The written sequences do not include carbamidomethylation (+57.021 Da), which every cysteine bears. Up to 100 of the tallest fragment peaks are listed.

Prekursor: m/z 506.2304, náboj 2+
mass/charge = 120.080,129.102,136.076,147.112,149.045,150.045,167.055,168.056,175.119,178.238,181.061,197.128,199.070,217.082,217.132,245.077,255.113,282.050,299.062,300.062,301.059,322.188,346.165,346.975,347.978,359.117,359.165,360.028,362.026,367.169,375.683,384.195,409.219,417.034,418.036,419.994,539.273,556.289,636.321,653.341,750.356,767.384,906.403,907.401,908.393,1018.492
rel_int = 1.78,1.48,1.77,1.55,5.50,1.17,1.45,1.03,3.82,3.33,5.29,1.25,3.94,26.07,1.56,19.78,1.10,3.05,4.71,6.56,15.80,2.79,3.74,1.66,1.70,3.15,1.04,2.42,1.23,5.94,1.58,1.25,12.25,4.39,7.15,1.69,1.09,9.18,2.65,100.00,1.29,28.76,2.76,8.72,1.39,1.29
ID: DENPFSFR
Est. probability: 99%
PTMs: none
Formula: C45H62N12O15
Calculated monoisotopic mass: 1010.4458 Da
Order not shown by the fragments: D1-E2
Labelled peaks: 175.119: y1; 322.188: y2; 409.219: y3; 556.289: y4; 653.341: y5; 767.384: y6; 384.195: y6++; 245.077: b2; 359.117: b3; 636.321: y5-NH3; 750.356: y6-NH3; 375.683: y6-NH3++; 217.082: a2; 120.080: imm(F)

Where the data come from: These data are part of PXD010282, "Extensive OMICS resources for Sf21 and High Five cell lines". The study's record names Spodoptera frugiperda and Trichoplusia ni. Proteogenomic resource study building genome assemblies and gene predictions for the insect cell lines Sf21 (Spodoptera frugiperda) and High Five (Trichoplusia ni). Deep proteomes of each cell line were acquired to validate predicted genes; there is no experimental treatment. The sample: strain: High Five; material: cells; extract: tryptic peptides, high pH reversed-phase prefractionated; method: MaxQuant Andromeda peak list, HCD FTMS. Enzyme used for proteolysis: trypsin. Multiply charged fragments may be listed at their singly charged m/z, since the data were charge-deconvoluted.